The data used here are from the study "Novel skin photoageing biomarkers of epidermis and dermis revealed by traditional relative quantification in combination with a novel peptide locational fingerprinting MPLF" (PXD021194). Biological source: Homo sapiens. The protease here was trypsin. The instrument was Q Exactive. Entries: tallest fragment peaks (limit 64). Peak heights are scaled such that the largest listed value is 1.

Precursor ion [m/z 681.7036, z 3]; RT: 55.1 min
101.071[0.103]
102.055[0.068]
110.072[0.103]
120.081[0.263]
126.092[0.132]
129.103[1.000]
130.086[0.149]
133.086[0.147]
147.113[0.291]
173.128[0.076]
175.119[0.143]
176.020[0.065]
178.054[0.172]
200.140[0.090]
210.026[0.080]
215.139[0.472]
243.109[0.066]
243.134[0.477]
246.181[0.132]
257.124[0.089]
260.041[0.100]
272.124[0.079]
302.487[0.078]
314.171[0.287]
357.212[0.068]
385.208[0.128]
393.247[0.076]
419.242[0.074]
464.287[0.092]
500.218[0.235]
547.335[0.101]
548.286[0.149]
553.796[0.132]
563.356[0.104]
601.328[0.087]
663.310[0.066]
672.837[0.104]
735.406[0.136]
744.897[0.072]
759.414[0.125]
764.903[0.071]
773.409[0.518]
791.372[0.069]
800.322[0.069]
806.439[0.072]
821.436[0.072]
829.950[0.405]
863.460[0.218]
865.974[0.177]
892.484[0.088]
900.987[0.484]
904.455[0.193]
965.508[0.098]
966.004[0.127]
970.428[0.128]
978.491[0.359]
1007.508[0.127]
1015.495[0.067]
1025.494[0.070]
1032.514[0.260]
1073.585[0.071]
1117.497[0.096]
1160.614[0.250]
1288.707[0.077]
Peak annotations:
773.41 y13++
900.99 y16++
243.13 b2
215.14 a2
829.95 y14++
314.17 b3
1032.51 y8
1160.61 y9
904.46 y7
548.29 y4
175.12 y1
385.21 b4
966.00 y17++ isotope
101.07 immonium Q
965.51 y17++
200.14 int AK
272.12 int EAA
1288.71 y10
419.24 y3
744.90 y12++
821.44 y14-NH3++
791.37 y6
102.06 immonium E
357.21 a4
1015.50 y8-NH3
663.31 y5
Peptide: LEAALGEAKKQLQDEMLR
ID confidence: very strong
PTMs: none
Monoisotopic mass: 2042.0830 Da
Intensity explained: 46%
Bonds covered: 15 of 17
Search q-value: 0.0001
Protein: Prelamin-A/C (LMNA, P02545)
Residues: 172-189
Precursor neutral mass: 2042.089 Da